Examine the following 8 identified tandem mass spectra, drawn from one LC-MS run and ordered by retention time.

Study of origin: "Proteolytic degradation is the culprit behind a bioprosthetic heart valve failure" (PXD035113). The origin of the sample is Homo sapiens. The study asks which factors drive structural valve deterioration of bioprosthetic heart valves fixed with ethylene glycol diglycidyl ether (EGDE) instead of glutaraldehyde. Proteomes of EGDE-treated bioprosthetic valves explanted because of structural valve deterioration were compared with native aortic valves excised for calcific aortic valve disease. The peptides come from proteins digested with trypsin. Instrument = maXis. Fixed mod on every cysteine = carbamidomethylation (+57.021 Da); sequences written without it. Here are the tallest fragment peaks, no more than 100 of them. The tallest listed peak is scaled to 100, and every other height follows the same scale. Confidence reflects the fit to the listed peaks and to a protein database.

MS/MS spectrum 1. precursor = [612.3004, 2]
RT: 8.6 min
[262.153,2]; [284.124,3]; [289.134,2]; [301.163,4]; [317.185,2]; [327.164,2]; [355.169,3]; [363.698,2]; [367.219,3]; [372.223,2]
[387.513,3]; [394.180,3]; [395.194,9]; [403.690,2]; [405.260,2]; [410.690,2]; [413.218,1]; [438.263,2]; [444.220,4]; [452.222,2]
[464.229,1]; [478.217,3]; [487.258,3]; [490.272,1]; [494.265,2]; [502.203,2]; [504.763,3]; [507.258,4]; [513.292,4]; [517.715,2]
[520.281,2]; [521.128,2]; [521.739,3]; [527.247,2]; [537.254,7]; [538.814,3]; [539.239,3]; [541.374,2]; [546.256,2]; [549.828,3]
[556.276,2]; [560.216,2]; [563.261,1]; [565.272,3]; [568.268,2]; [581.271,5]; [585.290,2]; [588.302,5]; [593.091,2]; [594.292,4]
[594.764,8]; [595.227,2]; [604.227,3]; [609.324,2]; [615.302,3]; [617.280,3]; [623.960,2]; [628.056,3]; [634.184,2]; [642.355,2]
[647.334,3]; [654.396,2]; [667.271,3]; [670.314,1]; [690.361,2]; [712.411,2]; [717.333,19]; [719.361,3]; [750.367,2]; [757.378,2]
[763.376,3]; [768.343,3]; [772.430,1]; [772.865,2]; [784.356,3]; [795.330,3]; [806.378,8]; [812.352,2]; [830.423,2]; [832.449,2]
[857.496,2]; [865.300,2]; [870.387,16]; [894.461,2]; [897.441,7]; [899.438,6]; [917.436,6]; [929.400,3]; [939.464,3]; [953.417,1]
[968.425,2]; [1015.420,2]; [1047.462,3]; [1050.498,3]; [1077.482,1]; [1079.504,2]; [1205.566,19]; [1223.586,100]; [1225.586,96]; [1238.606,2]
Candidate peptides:
  RVCTAELSCK, probability 0.90
Mods: only the fixed ones; Calculated monoisotopic mass: 1222.5798 Da; Matched intensity: 30%; Residues whose order the peaks leave open: R1-V2, C3-A5
Peak annotations: 394.180 is y(3)+, 507.258 is y(4)+, 968.425 is y(8)+, 588.302 is b(5)+, 717.333 is b(6)+, 830.423 is b(7)+, 917.436 is b(8)+, 1077.482 is b(9)+, 539.239 is b(9)++, 289.134 is y(2)-H2O+, 899.438 is b(8)-H2O+, 1223.586 is prec+

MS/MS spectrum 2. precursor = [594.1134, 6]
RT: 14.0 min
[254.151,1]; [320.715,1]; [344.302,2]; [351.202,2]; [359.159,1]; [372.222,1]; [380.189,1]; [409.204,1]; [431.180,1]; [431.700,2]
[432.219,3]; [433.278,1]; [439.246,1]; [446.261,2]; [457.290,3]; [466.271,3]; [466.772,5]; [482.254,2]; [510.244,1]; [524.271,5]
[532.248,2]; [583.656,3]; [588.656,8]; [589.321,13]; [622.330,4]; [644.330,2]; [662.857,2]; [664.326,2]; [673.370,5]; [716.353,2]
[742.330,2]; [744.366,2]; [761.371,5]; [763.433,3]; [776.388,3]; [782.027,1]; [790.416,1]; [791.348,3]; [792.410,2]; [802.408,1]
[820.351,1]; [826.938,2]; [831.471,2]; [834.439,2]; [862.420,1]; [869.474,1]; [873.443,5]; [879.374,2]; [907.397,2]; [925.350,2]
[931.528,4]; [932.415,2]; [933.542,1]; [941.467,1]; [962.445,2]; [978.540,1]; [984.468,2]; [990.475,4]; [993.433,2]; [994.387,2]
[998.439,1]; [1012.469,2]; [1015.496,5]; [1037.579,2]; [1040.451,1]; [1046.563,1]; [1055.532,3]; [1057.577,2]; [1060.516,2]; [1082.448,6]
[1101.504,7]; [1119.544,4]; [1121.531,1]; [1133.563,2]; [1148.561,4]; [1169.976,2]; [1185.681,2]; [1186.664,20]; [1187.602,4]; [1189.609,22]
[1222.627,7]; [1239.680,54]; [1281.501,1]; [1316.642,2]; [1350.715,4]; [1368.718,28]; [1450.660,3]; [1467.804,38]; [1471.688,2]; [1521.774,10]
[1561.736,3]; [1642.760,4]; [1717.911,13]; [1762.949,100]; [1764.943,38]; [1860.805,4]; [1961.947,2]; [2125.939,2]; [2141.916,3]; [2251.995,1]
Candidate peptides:
  GTGENYRGNVAVTVSGHTCQHWSAQTPHTHNR, probability 0.90
Mods: only the fixed ones; Calculated monoisotopic mass: 3558.6308 Da; Matched intensity: 6%; Residues whose order the peaks leave open: G1-V14, S15-H17, T18-Q20, H21-W22, S23-A24, H28-R32
Peak annotations: 664.326 is y(5)+, 761.371 is y(6)+, 862.420 is y(7)+, 990.475 is y(8)+, 1148.561 is y(10)+, 1471.688 is y(12)+, 1860.805 is y(15)+, 2141.916 is y(18)+, 510.244 is y(4)-NH3+, 1101.504 is b(11)-H2O+, 744.366 is b(15)-H2O++

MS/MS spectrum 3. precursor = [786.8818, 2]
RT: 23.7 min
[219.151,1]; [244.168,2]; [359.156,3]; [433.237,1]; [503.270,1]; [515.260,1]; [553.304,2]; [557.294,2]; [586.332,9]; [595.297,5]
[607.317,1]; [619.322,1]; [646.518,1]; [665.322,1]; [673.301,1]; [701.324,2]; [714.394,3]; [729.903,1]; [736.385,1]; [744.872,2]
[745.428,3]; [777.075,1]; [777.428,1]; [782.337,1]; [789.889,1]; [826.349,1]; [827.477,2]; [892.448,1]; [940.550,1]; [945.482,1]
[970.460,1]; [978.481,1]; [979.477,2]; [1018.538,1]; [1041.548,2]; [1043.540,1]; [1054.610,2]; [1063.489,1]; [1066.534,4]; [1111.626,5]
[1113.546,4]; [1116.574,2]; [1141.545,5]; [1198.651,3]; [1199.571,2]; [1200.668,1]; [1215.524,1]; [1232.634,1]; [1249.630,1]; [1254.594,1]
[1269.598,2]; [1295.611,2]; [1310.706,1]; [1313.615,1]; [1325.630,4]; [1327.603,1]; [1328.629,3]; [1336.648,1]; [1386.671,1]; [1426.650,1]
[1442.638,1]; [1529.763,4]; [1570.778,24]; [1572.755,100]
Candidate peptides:
  LMFDRSEVYGPMK, probability 0.90
Mods: none; Calculated monoisotopic mass: 1571.7476 Da; Matched intensity: 51%; Residues whose order the peaks leave open: L1-M2, F3-D4, R5-V8, G10-P11
Peak annotations: 595.297 is y(5)+, 1066.534 is y(9)+, 1328.629 is y(11)+, 978.481 is b(8)+, 1141.545 is b(9)+, 1295.611 is b(11)+, 1426.650 is b(12)+, 1442.638 is y(12)-NH3+, 1113.546 is a(9)+, 1572.755 is prec+

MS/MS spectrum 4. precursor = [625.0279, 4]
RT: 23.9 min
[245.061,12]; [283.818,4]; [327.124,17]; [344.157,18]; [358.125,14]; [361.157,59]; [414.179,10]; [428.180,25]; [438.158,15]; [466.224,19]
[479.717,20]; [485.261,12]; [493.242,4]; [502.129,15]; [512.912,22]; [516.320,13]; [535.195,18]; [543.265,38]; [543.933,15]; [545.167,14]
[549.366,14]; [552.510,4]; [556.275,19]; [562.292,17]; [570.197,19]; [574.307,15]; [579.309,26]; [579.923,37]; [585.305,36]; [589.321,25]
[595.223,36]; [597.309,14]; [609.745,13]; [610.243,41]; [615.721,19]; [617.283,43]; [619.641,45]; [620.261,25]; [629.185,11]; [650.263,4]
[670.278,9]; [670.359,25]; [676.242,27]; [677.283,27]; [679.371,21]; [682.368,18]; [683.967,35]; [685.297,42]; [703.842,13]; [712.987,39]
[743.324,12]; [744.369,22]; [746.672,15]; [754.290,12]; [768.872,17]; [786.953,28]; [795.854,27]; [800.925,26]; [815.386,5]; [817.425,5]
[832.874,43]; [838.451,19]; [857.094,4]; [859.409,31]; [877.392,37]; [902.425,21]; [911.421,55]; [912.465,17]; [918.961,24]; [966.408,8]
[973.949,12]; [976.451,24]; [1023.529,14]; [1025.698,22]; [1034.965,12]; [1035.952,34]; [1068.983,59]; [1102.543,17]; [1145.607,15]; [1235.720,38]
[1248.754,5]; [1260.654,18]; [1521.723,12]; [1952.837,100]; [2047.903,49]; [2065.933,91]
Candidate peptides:
  TCVADESAENCDKSLHTLFGDK, probability 0.90
Mods: only the fixed ones; Calculated monoisotopic mass: 2496.0897 Da; Matched intensity: 25%; Residues whose order the peaks leave open: T1-V3, D5-E6, S7-C11, D12-L15, H16-T17, F19-K22
Peak annotations: 466.224 is y(4)+, 579.309 is y(5)+, 817.425 is y(7)+, 1260.654 is y(11)+, 911.421 is y(16)++, 2065.933 is y(18)+, 1068.983 is y(19)++, 712.987 is y(19)+++, 361.157 is b(3)+, 562.292 is y(5)-NH3+, 859.409 is y(15)-NH3++, 902.425 is y(16)-H2O++, 2047.903 is y(18)-H2O+, 414.179 is b(4)-H2O+

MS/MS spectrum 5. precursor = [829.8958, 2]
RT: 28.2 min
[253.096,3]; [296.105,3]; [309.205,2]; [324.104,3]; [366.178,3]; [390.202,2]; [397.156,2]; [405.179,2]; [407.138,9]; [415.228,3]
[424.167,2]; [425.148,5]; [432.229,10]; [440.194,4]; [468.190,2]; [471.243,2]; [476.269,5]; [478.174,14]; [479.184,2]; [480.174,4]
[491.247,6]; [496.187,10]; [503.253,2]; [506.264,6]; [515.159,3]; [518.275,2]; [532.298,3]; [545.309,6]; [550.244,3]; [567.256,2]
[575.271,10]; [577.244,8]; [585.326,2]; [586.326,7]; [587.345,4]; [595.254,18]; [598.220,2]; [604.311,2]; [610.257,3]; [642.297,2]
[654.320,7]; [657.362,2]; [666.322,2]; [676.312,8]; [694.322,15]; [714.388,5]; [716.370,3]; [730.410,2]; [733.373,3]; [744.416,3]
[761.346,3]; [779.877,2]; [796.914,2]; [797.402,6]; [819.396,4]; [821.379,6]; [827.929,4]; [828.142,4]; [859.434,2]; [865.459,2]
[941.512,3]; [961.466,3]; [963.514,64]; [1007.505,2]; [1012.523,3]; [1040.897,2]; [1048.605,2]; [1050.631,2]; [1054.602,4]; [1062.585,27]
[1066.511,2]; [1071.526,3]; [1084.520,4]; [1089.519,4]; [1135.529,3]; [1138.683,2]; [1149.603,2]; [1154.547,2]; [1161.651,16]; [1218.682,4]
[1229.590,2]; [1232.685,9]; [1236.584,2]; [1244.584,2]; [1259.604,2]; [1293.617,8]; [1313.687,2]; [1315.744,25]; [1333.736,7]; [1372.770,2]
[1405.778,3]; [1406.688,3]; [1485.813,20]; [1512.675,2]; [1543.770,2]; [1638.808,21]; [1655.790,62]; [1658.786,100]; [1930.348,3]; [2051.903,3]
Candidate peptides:
  DHLGFQVTWPDESK, probability 0.90
Mods: none; Calculated monoisotopic mass: 1657.7736 Da; Matched intensity: 24%; Residues whose order the peaks leave open: P10-S13
Peak annotations: 575.271 is y(5)+, 761.346 is y(6)+, 961.466 is y(8)+, 1089.519 is y(9)+, 1236.584 is y(10)+, 1293.617 is y(11)+, 1406.688 is y(12)+, 1543.770 is y(13)+, 253.096 is b(2)+, 366.178 is b(3)+, 797.402 is b(7)+, 1084.520 is b(9)+, 1512.675 is b(13)+, 1071.526 is y(9)-H2O+, 390.202 is b(7)-H2O++, 1066.511 is b(9)-H2O+, 821.379 is prec-NH3++, 1658.786 is prec+
Likely also present: CYTAVVPLVYGGETK (2+, m/z 828.92): 324.104 is b(2)+, 425.148 is b(3)+, 491.247 is y(5)+, 496.187 is b(4)+, 595.254 is b(5)+, 694.322 is b(6)+, 963.514 is y(9)+, 1062.585 is y(10)+, 1161.651 is y(11)+, 1232.685 is y(12)+, 1333.736 is y(13)+

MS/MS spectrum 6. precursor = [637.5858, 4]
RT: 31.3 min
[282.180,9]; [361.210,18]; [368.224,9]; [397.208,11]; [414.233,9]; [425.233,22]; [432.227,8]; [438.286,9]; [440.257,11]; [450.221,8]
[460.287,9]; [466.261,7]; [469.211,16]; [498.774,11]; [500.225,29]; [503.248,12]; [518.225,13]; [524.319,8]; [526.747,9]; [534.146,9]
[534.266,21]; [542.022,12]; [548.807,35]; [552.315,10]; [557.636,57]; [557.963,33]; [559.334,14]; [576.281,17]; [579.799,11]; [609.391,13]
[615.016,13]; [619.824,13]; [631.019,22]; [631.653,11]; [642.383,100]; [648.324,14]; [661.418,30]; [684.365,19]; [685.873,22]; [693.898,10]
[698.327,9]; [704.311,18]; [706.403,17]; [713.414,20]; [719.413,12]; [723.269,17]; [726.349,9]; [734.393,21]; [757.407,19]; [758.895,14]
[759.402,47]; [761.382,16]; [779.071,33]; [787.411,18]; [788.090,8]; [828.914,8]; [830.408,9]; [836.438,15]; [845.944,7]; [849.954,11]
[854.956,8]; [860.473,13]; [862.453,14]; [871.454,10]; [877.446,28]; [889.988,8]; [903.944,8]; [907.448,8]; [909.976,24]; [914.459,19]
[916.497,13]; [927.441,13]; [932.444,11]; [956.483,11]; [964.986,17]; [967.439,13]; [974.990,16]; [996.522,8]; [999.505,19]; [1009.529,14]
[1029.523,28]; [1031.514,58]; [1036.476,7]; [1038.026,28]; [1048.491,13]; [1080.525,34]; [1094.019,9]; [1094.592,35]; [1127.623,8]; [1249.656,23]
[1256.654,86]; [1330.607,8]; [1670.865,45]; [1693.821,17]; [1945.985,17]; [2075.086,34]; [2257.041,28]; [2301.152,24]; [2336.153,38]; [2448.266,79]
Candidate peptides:
  VLMEKEFPGFLENQKDPLAVDK, probability 0.99
Mods: none; Calculated monoisotopic mass: 2546.3091 Da; Matched intensity: 39%; Residues whose order the peaks leave open: M3-E4, K5-F7, F10-L11, N13-K15, P17-A19, V20-K22
Peak annotations: 361.210 is y(3)+, 642.383 is y(6)+, 757.407 is y(7)+, 1127.623 is y(10)+, 1256.654 is y(11)+, 758.895 is y(13)++, 787.411 is y(14)++, 1670.865 is y(15)+, 557.636 is y(15)+++, 2075.086 is y(18)+, 1038.026 is y(18)++, 779.071 is y(20)+++, 2448.266 is y(21)+, 877.446 is b(7)+, 1031.514 is b(9)+, 414.233 is y(4)-H2O+, 996.522 is y(9)-NH3+, 498.774 is y(9)-NH3++, 619.824 is y(11)-H2O++, 964.986 is y(17)-H2O++, 1029.523 is y(18)-NH3++, 956.483 is b(8)-H2O+, 282.180 is PLA internal, 397.208 is DPLA internal, 518.225 is MEKE internal

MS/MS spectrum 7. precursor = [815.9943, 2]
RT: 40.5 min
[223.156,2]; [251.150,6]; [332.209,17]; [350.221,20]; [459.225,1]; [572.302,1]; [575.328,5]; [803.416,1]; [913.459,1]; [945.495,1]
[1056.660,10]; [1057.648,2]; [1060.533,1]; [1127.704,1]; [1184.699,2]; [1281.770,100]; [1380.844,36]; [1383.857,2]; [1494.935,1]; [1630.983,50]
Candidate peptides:
  HLVPGAPFLLQALVR, probability 0.90
Mods: none; Calculated monoisotopic mass: 1629.9719 Da; Matched intensity: 95%; Residues whose order the peaks leave open: H1-L2, P7-R15
Peak annotations: 1056.660 is y(9)+, 1127.704 is y(10)+, 1184.699 is y(11)+, 1281.770 is y(12)+, 1380.844 is y(13)+, 251.150 is b(2)+, 350.221 is b(3)+, 575.328 is b(6)+, 332.209 is b(3)-H2O+, 223.156 is a(2)+, 1630.983 is prec+

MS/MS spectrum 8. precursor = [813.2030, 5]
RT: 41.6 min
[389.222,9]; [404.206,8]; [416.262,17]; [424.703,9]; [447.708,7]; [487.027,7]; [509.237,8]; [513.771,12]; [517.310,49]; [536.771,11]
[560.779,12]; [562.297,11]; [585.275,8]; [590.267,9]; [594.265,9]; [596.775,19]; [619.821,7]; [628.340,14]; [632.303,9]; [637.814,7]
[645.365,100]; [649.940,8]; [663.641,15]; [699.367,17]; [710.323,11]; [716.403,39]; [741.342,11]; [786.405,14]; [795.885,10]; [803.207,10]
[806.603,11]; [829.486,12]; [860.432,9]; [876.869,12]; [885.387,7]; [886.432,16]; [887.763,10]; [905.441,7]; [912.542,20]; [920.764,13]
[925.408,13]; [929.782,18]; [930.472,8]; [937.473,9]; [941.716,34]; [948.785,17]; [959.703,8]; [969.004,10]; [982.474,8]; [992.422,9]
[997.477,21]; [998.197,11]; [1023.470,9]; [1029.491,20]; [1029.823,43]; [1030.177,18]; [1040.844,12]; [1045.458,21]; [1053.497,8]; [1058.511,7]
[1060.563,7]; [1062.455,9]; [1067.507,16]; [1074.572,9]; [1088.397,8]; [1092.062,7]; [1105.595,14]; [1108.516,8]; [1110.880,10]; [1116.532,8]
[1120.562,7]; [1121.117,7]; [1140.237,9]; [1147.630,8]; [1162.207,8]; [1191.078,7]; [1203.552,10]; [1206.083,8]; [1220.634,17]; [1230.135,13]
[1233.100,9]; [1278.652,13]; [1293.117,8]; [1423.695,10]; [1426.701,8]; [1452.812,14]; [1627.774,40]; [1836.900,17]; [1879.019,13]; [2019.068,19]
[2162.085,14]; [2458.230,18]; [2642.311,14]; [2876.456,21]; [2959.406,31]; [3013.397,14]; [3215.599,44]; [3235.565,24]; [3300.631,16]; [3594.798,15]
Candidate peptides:
  WITAKEDDLNSFNATDLKDLSSHQLNEFLAQTLQR, probability 0.90
Mods: none; Calculated monoisotopic mass: 4061.0130 Da; Matched intensity: 30%; Residues whose order the peaks leave open: W1-L9, N13-D16, L17-S21, H23-N26, L33-R35
Peak annotations: 416.262 is y(3)+, 517.310 is y(4)+, 645.365 is y(5)+, 716.403 is y(6)+, 829.486 is y(7)+, 1105.595 is y(9)+, 562.297 is y(14)+++, 1121.117 is y(19)++, 2642.311 is y(23)+, 930.472 is y(24)+++, 2876.456 is y(25)+, 536.771 is b(9)++, 1233.100 is b(22)++, 1029.491 is b(27)+++, 628.340 is y(5)-NH3+, 699.367 is y(6)-NH3+, 1220.634 is y(21)-NH3++, 585.275 is b(10)-NH3++, 1293.117 is b(23)-NH3++, 1029.823 is b(27)+++ iso1